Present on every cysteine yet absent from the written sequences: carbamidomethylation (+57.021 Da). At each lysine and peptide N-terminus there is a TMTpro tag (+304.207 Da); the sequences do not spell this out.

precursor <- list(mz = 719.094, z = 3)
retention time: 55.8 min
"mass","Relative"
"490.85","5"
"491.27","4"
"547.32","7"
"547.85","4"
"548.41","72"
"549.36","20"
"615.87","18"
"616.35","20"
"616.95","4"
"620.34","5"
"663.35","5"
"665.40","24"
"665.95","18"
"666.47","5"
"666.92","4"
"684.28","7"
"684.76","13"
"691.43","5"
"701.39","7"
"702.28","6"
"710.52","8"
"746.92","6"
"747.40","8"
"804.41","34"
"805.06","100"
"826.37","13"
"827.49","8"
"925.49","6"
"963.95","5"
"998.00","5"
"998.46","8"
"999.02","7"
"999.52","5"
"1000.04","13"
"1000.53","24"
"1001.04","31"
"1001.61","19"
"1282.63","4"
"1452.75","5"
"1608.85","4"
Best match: GKGEIHVYDPK (confidence 99%)
Calculated mass: 2154.2619 Da
Explained intensity: 39%
Cleavages seen: 6 of 10
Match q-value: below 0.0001
Residues the ladder does not order: G1-E4, P10-K11
Ions assigned: 548.41 [y2], 663.35 [y3], 826.37 [y4], 925.49 [y5], 490.85 [b4++], 547.32 [b5++], 616.35 [b6++], 665.40 [b7++], 746.92 [b8++], 804.41 [b9++], 549.36 [y2 13C], 827.49 [y4 13C]

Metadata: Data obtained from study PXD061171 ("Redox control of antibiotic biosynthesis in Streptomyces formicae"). organism=Streptomyces formicae. Conditions of this sample: material: whole-cell biomass; medium: SFM agar; time: 5 days growth. The enzyme used for digestion was trypsin. Acquired on Orbitrap Eclipse with CID. Fragment tolerance: 0.5 m/z.